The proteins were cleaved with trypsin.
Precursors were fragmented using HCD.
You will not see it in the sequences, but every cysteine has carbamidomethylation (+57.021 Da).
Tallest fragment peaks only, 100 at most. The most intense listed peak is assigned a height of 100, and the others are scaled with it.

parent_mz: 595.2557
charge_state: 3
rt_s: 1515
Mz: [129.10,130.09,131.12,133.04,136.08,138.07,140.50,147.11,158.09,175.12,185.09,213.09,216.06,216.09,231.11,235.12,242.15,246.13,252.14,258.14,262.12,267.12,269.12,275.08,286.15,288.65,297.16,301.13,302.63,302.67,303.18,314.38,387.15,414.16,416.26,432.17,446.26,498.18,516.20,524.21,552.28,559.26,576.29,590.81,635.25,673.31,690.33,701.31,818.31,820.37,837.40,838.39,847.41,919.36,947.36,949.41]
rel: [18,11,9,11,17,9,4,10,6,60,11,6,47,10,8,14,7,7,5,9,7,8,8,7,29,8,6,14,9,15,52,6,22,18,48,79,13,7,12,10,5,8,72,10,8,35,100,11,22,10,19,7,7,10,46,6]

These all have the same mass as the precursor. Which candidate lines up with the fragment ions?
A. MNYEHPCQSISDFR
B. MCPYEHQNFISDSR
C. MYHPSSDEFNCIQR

Answer C: MYHPSSDEFNCIQR.

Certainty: firm, 99%
Peak annotations: 690.33 y(5)+ | 432.17 b(3)+ | 576.29 y(4)+ | 175.12 y(1)+ | 303.18 y(2)+ | 416.26 y(3)+ | 947.36 b(8)+ | 673.31 y(5)-NH3+ | 286.15 y(2)-NH3+ | 818.31 b(7)+ | 387.15 int PSSD | 837.40 y(6)+ | 414.16 b(3)-H2O+ | 136.08 imm. Y | 235.12 int HP | 301.13 int YH | 133.04 imm. C(cam) | 185.09 int PS | 919.36 a(8)+ | 267.12 a(2)+ | 559.26 y(4)-NH3+ | 288.65 y(4)++ | 275.08 int NC | 242.15 int IQ | 262.12 int FN | 158.09 y(1)-NH3+